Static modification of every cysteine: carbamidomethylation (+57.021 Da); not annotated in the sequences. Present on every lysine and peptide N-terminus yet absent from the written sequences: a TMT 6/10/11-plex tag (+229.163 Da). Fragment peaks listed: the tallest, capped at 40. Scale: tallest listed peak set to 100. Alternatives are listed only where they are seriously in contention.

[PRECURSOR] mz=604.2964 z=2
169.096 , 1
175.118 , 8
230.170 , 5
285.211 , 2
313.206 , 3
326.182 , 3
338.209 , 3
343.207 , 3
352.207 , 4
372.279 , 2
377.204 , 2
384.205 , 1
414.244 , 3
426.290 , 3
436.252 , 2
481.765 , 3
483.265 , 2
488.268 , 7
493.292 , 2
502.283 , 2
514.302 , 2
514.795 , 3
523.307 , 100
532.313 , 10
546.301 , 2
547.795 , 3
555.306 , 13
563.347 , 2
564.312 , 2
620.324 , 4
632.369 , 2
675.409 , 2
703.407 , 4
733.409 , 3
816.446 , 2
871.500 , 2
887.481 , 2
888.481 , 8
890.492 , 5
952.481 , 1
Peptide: M[Oxidation]LHS[Phospho]APAR, probability 99%
Formula: C45[13C]4H84N14[15N]O16PS | Precursor mass error: -0.1 ppm | Share of listed intensity explained: 23% | Backbone bonds with an ion: 4 of 7 | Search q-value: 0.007 | Protein match: EF-hand domain-containing protein (CHLRE_01g051050v5, A8HNF2) | Position in protein: 422-429 | Protein's organism: Chlamydomonas reinhardtii | Neutral mass: 1206.578 Da | Residues the ladder does not order: L2-S4, P6-A7
What each peak is: y1 (175.118), intact tag (230.170), y3-NH3 (326.182), y3 (343.207), b1 (377.204), b5-H3PO4(2+) (384.205), y4 (414.244), b2-CH4SO (426.290), y5-H3PO4 (483.265), precursor-H3PO4(2+) (555.306), b3-CH4SO (563.347), y6-H3PO4 (620.324), y7-H3PO4 (733.409)

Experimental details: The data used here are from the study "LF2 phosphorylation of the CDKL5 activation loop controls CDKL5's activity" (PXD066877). The biological material was derived from Chlamydomonas reinhardtii. Sample details: method: TMT 6-plex, Q Exactive Plus. The protein sample was treated with trypsin for digestion. Fragment ions were generated by HCD.